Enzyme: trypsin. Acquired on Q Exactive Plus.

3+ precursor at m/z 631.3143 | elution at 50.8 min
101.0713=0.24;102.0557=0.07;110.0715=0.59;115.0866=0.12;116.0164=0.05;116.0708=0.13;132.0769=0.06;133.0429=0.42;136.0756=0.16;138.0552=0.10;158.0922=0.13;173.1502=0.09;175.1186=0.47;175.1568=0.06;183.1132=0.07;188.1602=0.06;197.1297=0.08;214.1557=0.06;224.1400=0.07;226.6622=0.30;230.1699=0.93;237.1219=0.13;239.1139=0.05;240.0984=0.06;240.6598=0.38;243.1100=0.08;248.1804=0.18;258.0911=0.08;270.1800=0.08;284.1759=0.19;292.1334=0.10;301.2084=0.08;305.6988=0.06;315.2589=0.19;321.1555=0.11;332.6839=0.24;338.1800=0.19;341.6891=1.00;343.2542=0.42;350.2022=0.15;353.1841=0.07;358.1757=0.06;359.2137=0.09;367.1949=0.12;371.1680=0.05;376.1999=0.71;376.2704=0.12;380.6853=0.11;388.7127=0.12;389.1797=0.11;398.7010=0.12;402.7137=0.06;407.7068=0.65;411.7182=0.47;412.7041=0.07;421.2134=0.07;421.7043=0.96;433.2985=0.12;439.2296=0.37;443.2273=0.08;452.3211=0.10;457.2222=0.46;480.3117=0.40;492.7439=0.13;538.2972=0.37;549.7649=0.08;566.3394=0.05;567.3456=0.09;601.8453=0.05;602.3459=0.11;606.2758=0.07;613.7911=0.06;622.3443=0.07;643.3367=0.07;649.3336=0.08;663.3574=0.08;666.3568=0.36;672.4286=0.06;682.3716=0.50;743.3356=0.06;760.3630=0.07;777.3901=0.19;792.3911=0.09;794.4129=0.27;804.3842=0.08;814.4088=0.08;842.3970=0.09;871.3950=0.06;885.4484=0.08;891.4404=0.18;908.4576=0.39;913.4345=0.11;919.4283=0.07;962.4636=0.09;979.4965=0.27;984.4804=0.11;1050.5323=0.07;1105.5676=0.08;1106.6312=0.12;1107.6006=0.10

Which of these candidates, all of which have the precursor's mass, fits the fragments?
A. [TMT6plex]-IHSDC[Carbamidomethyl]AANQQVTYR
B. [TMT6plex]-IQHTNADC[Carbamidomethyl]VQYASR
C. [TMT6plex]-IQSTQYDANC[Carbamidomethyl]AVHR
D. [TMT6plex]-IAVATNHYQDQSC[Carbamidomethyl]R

[TMT6plex]-IHSDC[Carbamidomethyl]AANQQVTYR, choice A.

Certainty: 99%
Annotation: y1 at 175.1186 | y2 at 338.1800 | y3 at 439.2296 | y4 at 538.2972 | y5 at 666.3568 | y6 at 794.4129 | y7 at 908.4576 | y8 at 979.4965 | y9 at 1050.5323 | b1 at 343.2542 | b2 at 480.3117 | b2(2+) at 240.6598 | b3 at 567.3456 | b3(2+) at 284.1759 | b4 at 682.3716 | b4(2+) at 341.6891 | b5 at 842.3970 | b5(2+) at 421.7043 | b6 at 913.4345 | b6(2+) at 457.2222 | b7 at 984.4804 | b7(2+) at 492.7439 | b8(2+) at 549.7649 | b9(2+) at 613.7911 | y1-17 at 158.0922 | y2-17 at 321.1555 | y5-17 at 649.3336 | y6-17 at 777.3901 | y8-17 at 962.4636 | b4-18(2+) at 332.6839 | a1 at 315.2589 | a2 at 452.3211 | a5 at 814.4088 | a6 at 885.4484 | internal NQ at 243.1100 | internal NQQ at 371.1680 | imm Q at 101.0713 | imm H at 110.0715 | imm C(cam) at 133.0429 | imm Y at 136.0756 | whole tag at 230.1699